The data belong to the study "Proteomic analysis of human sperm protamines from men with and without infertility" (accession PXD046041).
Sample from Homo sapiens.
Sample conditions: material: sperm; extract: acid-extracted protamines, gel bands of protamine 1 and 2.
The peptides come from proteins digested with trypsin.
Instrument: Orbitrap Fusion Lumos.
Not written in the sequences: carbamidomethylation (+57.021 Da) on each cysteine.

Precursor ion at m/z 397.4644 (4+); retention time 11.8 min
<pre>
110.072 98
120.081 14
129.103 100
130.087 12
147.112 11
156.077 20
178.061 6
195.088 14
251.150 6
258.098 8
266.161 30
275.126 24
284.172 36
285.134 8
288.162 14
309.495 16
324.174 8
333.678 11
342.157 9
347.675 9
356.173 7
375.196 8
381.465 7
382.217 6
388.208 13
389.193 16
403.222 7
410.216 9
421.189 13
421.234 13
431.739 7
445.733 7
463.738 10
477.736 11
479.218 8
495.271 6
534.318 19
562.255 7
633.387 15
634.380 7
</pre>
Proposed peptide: SKGHFHM[Oxidation]IVIHHK
Probability correct: 99%
Chemical formula: C72H111N23O16S; Calculated monoisotopic mass: 1585.8300 Da; Precursor mass error: -0.9 ppm; Intensity explained: 67%; Backbone bonds with an ion: 8 of 12; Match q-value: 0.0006; From protein: Semenogelin-2 (SEMG2, Q02383); Position in protein: 119-131; Organism: Homo sapiens; Order not fixed by the main ion series: S1-H4, F5-H6
Matched peaks: [(110.072, "Imm-H"), (120.081, "Imm-F"), (129.103, "y1-H2O"), (130.087, "y1-NH3"), (147.112, "y1"), (266.161, "y2-H2O"), (284.172, "y2"), (342.157, "internal-GHF"), (347.675, "b6^2"), (381.465, "p-CH4SO^4"), (388.208, "internal-IHH"), (403.222, "y3-H2O"), (410.216, "b4"), (421.189, "b7^2"), (421.234, "y3"), (477.736, "b8^2"), (479.218, "internal-GHFH"), (534.318, "y4"), (633.387, "y5")]